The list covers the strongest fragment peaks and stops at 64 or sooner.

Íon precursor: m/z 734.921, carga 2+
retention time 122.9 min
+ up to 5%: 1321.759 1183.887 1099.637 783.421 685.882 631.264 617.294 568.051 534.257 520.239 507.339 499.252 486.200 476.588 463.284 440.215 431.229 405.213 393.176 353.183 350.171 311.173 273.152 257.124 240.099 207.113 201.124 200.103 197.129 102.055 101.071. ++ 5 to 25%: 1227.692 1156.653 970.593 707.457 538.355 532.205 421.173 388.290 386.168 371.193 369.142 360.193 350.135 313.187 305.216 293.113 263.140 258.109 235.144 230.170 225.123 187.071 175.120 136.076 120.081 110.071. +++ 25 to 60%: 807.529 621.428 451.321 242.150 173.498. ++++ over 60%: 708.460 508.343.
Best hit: LQAGEYVSLGK[+304.2071] - confident, 99%
Elemental formula: C60[13C]7H110N14[15N]2O20 | Calculated monoisotopic mass: 1467.8258 Da | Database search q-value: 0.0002 | Measured neutral mass: 1467.827 Da | Residues the ladder does not order: L1-Q2
Matched peaks: Q immonium at 101.071; E immonium at 102.055; Y immonium at 136.076; internal GE at 187.071; internal QA at 200.103; internal SL at 201.124; b2-NH3 at 225.123; internal YV-CO at 235.144; internal AGE-H2O at 240.099; b2 at 242.150; internal QAG at 257.124; internal AGE at 258.109; internal YV at 263.140; internal EY at 293.113; tag ion at 305.216; b3 at 313.187; internal GEY at 350.135; internal YVS at 350.171; b4-NH3 at 353.183; internal QAGE at 386.168; internal AGEY at 421.173; y1 at 451.321; b5 at 499.252; y2 at 508.343; y3 at 621.428; y4 at 708.460; y5 at 807.529; y6 at 970.593; y7 at 1099.637; y8 at 1156.653; y9 at 1227.692

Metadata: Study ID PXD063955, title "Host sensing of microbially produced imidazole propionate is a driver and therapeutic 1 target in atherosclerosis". The sample was prepared from Mus musculus. Protein cleavage by trypsin. Instrument: Orbitrap Fusion; fragmentation: HCD.